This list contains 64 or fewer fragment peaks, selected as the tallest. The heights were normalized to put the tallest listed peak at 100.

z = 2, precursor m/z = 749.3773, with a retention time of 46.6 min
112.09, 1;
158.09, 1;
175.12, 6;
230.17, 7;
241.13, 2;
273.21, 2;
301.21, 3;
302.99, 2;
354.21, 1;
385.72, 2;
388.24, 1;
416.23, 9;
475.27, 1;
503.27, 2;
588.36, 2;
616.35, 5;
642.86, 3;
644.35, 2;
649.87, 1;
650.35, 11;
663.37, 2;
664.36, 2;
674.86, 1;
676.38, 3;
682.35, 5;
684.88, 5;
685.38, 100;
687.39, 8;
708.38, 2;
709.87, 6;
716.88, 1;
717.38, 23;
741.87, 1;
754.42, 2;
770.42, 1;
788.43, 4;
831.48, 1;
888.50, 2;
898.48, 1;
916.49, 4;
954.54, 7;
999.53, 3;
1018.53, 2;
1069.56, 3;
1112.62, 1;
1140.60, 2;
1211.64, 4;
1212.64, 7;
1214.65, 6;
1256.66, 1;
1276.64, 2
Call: (+229.16)-ADSLATQM(+15.99)LM(+15.99)R
Match confidence: very strong, 99%
PTMs: a TMT 6/10/11-plex tag on the N-terminus, oxidation on M8 and oxidation on M10 | Elemental formula: C58[13C]4H109N16[15N]O21S2 | Theoretical neutral mass: 1496.7530 Da | Intensity explained: 33% | Taxon: Equus caballus | Stretches of unproven order: M8-M10
Ion assignments:
112.09, 1 <immonium R-17>;
158.09, 1 <y1-17>;
175.12, 6 <y1>;
230.17, 7 <intact tag>;
241.13, 2 <?>;
273.21, 2 <a1>;
301.21, 3 <b1>;
302.99, 2 <?>;
354.21, 1 <?>;
385.72, 2 <?>;
388.24, 1 <a2>;
416.23, 9 <b2>;
475.27, 1 <a3>;
503.27, 2 <b3>;
588.36, 2 <a4>;
616.35, 5 <b4>;
642.86, 3 <?>;
644.35, 2 <?>;
649.87, 1 <?>;
650.35, 11 <?>;
663.37, 2 <?>;
664.36, 2 <?>;
674.86, 1 <?>;
676.38, 3 <?>;
682.35, 5 <?>;
684.88, 5 <?>;
685.38, 100 <?>;
687.39, 8 <b5>;
708.38, 2 <?>;
709.87, 6 <?>;
716.88, 1 <?>;
717.38, 23 <prec-64^2>;
741.87, 1 <?>;
754.42, 2 <?>;
770.42, 1 <b6-18>;
788.43, 4 <b6>;
831.48, 1 <?>;
888.50, 2 <a7>;
898.48, 1 <b7-18>;
916.49, 4 <b7>;
954.54, 7 <?>;
999.53, 3 <b8-64>;
1018.53, 2 <y9-64>;
1069.56, 3 <?>;
1112.62, 1 <b9-64>;
1140.60, 2 <?>;
1211.64, 4 <?>;
1212.64, 7 <?>;
1214.65, 6 <?>;
1256.66, 1 <?>;
1276.64, 2 <?>

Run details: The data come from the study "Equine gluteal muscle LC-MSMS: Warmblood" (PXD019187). Taxonomy: Equus caballus. Recorded for this sample: strain: Warmblood; material: gluteus medius muscle; mixed groups: myofibrillar myopathy and control horses in one TMT10 set; extract: RIPA buffer protein extract, tryptic peptides. The protease used was trypsin. Instrument used: Q Exactive HF.